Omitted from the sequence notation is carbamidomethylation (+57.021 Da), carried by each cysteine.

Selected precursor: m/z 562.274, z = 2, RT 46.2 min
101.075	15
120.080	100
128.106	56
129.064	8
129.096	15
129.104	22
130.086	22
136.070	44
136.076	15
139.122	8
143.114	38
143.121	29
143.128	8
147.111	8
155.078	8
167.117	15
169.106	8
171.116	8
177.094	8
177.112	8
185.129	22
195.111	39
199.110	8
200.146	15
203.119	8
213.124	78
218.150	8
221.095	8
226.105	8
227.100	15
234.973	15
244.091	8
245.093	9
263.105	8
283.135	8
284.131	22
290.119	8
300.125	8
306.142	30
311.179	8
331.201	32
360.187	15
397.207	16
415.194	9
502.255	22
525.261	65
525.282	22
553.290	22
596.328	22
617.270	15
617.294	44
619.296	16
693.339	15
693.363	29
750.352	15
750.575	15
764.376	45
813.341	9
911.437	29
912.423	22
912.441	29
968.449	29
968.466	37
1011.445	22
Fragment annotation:
120.080  immonium F
128.106  a1
129.104  y1-H2O
130.086  y1-NH3
147.111  y1
185.129  a2
195.111  b2-H2O
213.124  b2
263.105  int FD
331.201  y3
360.187  b3
502.255  y5
553.290  prec-H2O++
617.294  y6
764.376  y7
911.437  y8
912.441  y8 isotope
968.449  y9
Interpretation: (ac)-LGFFDGNPSK
Confidence in the match: fairly confident, 85%
Competing matches: anything else, doubtful, 15%
Chemical formula: C52H74N12O16; Matched intensity: 45%; Bonds covered: 7 of 9; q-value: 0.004; Precursor neutral mass: 1122.533 Da; Stretches of unproven order: G6-N7, P8-S9

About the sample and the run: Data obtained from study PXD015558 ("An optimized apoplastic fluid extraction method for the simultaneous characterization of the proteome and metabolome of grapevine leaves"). Species sampled: Vitis vinifera. Recorded for this sample: material: leaf apoplastic fluid; extract: apoplastic proteins, methanol/ammonium acetate precipitated, in-gel trypsin digest. Digestion was done with trypsin. Measurements were performed with TripleTOF 6600 as the instrument.